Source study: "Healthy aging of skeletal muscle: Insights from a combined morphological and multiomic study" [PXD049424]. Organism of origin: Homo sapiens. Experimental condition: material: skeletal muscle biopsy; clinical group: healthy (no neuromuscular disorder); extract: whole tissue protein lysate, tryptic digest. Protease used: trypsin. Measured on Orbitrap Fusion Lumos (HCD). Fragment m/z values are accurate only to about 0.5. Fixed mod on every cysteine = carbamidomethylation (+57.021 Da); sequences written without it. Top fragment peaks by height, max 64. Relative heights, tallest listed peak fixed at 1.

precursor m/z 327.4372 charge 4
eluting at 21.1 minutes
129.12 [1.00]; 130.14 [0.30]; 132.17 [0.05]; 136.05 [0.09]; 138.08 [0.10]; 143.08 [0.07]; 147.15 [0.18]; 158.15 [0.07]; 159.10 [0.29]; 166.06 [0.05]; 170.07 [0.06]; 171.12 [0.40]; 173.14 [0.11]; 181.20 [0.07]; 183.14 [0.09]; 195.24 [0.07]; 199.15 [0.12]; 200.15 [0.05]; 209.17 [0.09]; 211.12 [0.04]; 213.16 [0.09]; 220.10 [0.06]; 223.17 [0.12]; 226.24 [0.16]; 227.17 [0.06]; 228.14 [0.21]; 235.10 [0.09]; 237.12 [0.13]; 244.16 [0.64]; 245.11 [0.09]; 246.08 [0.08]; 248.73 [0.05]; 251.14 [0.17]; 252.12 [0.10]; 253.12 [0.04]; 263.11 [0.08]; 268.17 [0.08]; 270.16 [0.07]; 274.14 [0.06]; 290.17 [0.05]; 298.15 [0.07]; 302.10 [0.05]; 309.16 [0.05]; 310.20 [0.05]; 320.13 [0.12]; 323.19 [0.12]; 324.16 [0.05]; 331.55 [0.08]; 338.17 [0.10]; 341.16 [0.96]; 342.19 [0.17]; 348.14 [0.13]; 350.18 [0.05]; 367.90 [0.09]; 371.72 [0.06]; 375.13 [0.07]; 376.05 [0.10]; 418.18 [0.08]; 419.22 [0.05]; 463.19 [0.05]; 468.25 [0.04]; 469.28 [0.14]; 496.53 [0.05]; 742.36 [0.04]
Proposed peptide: NTVHLSWKPPK
Certainty: high
Modifications: none
Formula: C61H95N17O15
Monoisotopic mass: 1305.7194 Da
Precursor error: +0.3 ppm
Backbone bonds with an ion: 5 of 10
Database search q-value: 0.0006
Order not fixed by the main ion series: N1-L5, S6-W7
Assigned peaks:
147.15 → y1 +K
244.16 → y2 +P
341.16 → y3 +P
171.12 → y3++
469.28 → y4 +K
235.10 → y4++
742.36 → y6 +SW
371.72 → y6++
129.12 → y1-H2O
199.15 → b2-NH3
298.15 → b3-NH3
159.10 → imm(W)